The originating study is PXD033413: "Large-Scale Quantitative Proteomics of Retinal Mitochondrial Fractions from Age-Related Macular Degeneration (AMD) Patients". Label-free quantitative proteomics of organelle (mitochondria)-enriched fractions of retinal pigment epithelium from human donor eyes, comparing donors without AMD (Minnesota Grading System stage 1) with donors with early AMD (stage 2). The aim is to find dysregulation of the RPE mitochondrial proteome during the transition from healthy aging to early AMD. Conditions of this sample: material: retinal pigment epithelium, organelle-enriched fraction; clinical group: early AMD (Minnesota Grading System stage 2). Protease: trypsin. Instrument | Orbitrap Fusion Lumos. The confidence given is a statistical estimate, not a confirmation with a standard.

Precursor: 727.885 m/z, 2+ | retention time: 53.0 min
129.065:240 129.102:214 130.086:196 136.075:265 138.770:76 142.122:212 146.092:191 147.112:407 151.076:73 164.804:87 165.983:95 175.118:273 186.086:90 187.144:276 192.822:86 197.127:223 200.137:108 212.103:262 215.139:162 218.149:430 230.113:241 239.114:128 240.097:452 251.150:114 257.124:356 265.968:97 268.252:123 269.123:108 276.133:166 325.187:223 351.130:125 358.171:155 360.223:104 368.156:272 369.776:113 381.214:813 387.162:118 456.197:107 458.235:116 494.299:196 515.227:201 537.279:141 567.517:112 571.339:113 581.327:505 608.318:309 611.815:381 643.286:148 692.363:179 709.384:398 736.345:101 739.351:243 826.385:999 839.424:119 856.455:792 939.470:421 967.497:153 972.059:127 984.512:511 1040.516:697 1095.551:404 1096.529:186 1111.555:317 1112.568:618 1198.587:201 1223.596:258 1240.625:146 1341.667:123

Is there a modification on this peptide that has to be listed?
Nope.

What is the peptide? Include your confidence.
ITQQQFQSIYAK, very high, 99%

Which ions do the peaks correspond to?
[(147.112, "y1 +K"), (218.149, "y2 +A"), (381.214, "y3 +Y"), (494.299, "y4 +I"), (581.327, "y5 +S"), (709.384, "y6 +Q"), (856.455, "y7 +F"), (984.512, "y8 +Q"), (1112.568, "y9 +Q"), (1240.625, "y10 +Q"), (1341.667, "y11 +T"), (215.139, "b2 +IT"), (129.102, "y1-H2O"), (130.086, "y1-NH3"), (200.137, "y2-H2O"), (692.363, "y6-NH3"), (839.424, "y7-NH3"), (1095.551, "y9-NH3"), (1223.596, "y10-NH3"), (611.815, "y10-H2O 2+"), (197.127, "b2-H2O"), (325.187, "b3-H2O"), (187.144, "a2"), (212.103, "int(TQ-H2O)"), (230.113, "int(TQ)"), (276.133, "int(QF)"), (358.171, "int(TQQ)"), (136.075, "imm. Y")]
Probable second peptide in the scan: AGAGSATLSMAYAGAR [z=2] - b2 129.065, y1 175.118, b4 257.124, y5 537.279, y7 739.351, y8 826.385, y9 939.470, y10 1040.516, y11 1111.555, y12 1198.587